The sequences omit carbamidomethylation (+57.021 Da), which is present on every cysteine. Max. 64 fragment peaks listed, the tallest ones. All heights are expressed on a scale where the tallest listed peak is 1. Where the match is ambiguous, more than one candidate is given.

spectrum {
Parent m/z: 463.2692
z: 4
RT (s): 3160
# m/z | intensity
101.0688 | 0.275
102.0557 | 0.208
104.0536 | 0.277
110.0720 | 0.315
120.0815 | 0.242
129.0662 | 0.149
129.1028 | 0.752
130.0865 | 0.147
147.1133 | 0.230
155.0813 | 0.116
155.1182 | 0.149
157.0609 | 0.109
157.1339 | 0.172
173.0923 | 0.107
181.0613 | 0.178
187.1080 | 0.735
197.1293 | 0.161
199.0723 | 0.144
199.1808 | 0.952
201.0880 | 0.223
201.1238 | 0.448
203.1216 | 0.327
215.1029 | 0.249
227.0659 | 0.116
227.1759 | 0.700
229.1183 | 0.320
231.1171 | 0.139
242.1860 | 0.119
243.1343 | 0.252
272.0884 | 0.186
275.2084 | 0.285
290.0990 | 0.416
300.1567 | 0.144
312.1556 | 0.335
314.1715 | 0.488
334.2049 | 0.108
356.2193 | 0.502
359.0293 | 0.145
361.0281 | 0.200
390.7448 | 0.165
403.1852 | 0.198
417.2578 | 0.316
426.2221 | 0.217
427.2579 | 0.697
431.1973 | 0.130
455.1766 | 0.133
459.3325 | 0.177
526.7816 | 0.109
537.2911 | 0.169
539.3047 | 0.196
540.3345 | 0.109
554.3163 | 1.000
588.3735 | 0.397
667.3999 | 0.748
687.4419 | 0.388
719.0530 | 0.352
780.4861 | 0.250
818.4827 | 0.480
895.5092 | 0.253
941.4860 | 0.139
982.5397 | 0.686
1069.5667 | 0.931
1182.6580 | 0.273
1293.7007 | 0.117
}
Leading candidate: IIEAIQLSSDILHNRK - confident, 99%
Mods: none
Calculated mass: 1849.0421 Da
Precursor error: +3.0 ppm
Intensity explained: 63%
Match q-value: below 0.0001
Protein: Selenium-dependent molybdenum hydroxylase 1 (xdh, A0A0B7GUE1)
Interpreted peaks:
102.06,Imm-E
110.07,Imm-H
129.10,y1-H2O
130.09,y1-NH3
147.11,y1
173.09,internal-EA-CO
199.18,a2
201.09,internal-EA
201.12,internal-LS
227.18,b2
229.12,internal-DI
243.13,internal-IE
272.09,internal-SSD-H2O
290.10,internal-SSD
314.17,internal-IEA
334.20,y5 2+
356.22,b3
390.74,y6 2+
403.19,internal-LSSD
417.26,y3
427.26,b4
526.78,y9-NH3 2+
537.29,y4-NH3
540.33,b5
554.32,y4
667.40,y5
780.49,y6
895.51,y7
982.54,y8
1069.57,y9
1182.66,y10
1293.70,y11-NH3
Probable second peptide in the scan: EDIDVMVEALKK (3+, m/z 463.92): y2 275.21, y4 459.33, y5 588.37, y6 687.44, y7 818.48

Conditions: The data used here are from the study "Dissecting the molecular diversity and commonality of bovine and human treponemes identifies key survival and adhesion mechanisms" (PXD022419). Sample conditions: material: cell pellet. Proteins were subjected to digestion with trypsin. MS used: Q Exactive.